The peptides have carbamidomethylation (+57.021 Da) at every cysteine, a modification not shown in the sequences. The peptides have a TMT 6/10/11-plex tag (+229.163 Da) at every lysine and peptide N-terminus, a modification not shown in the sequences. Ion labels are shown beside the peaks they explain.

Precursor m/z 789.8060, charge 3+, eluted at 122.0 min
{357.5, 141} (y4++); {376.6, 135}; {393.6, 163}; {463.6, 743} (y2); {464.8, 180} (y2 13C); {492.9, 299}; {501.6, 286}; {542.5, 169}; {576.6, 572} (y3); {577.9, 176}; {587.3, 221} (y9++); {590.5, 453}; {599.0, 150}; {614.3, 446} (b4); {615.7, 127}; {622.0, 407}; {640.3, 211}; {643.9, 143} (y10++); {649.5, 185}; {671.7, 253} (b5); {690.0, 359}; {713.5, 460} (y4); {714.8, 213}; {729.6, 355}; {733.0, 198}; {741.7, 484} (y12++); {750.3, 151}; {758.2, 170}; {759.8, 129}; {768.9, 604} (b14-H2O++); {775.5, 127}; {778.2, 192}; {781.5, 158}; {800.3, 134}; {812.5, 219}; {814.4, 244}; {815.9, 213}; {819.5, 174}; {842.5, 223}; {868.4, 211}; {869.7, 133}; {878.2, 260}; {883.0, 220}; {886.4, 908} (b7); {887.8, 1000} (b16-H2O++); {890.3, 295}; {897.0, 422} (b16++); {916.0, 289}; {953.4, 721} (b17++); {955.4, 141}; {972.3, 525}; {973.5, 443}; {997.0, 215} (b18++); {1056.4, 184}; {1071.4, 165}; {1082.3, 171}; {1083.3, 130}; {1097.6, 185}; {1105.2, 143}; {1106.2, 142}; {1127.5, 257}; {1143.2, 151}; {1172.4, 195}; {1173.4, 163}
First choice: SIAIGSQPVLTVGTTHISK (confidence 99%)
Share of listed intensity explained: 42% | Bond coverage: 9 of 18 | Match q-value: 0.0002 | Taxon: Homo sapiens | Precursor neutral mass: 2366.396 Da | Order taken from the database: S1-I4, S6-Q7, P8-V9, T11-T15

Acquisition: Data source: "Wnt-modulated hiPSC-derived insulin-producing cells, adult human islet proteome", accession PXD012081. Sample species: Homo sapiens. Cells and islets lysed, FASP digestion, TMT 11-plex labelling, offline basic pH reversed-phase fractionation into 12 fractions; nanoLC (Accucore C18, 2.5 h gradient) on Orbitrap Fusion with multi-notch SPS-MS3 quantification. The sample: run type: fraction series; material: hiPSC-derived pancreatic endocrine cells and adult pancreatic islets (mixed in TMT pool); extract: basic pH reversed-phase peptide fraction. The digesting enzyme was trypsin. The mass spectrometer used was Orbitrap Fusion, with CID as the fragmentation method. MS2 resolution: low (0.5 m/z tolerance).